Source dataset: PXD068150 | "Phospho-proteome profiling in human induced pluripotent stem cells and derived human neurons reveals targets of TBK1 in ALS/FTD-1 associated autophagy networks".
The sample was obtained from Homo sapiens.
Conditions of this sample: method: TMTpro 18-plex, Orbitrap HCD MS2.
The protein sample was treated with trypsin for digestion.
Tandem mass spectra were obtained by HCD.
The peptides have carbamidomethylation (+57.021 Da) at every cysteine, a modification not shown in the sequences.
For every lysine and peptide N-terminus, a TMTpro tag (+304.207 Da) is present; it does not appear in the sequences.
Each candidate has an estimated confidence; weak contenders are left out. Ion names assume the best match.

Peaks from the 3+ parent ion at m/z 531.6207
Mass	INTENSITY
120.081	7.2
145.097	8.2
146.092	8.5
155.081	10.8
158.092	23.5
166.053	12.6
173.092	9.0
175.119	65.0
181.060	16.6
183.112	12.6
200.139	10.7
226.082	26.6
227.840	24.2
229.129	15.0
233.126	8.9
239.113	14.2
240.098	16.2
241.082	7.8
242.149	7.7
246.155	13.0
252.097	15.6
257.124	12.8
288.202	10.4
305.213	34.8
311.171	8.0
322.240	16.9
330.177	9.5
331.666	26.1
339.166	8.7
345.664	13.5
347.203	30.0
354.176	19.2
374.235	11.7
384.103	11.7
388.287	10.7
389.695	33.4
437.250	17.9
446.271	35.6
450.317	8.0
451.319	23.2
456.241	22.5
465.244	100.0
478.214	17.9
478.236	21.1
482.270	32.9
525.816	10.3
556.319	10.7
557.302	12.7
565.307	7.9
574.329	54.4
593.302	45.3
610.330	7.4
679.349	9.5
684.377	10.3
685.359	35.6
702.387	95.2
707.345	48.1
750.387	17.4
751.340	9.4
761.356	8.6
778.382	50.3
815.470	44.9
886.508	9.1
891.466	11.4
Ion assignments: int. TA-CO 145.097 | int. TA-H2O 155.081 | y1-NH3 158.092 | int. TA 173.092 | y1 175.119 | y2-NH3 229.129 | int. LQ 242.149 | y2 246.155 | int. QQ 257.124 | whole tag 305.213 | y3-NH3 330.177 | y3 347.203 | a1 437.250 | y4 446.271 | b1 465.244 | y5-H2O 556.319 | y5-NH3 557.302 | a2 565.307 | y5 574.329 | b2 593.302 | a3 679.349 | y6-H2O 684.377 | y6-NH3 685.359 | y6 702.387 | b3 707.345 | a4 750.387 | b4-NH3 761.356 | b4 778.382 | y7 815.470 | y8 886.508 | b5 891.466
Ranked matches: {"CQNALQQVTAR": "near certain"}
Mass error: -1.4 ppm; Explained intensity: 63%; Bonds covered: 10 of 10; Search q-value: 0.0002; From protein: Glutamine--fructose-6-phosphate aminotransferase [isomerizing] 2 (GFPT2, O94808); Position in protein: 603-613; Organism: Homo sapiens; Precursor neutral mass: 1591.840 Da